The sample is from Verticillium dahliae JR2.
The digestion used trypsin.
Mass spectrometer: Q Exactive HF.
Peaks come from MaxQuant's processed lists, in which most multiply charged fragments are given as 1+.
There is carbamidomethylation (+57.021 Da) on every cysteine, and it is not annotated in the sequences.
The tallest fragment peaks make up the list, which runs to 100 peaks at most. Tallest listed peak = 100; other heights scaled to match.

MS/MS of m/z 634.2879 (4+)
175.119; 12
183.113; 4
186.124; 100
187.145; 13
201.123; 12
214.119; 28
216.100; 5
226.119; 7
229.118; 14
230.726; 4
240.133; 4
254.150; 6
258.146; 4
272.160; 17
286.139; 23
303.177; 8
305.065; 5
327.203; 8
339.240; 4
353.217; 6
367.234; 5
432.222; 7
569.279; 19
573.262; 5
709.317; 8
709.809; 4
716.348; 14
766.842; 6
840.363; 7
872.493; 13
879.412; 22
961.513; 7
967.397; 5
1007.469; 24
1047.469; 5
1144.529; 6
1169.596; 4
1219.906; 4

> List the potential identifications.
NVLDGLNEFDGTDHQYFHEGAR (confidence 0.99)

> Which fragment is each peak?
186.12 (a2), 214.12 (b2), 1007.47 (y8), 286.14 (int(LDG)), 879.41 (y7), 569.28 (y5), 229.12 (int(LD)), 716.35 (y6), 201.12 (int(LD-CO)), 175.12 (y1), 327.20 (b3), 709.32 (y12 2+), 303.18 (y3), 840.36 (y14 2+), 432.22 (y4), 1144.53 (y9)

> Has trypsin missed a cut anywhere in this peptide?
No missed sites.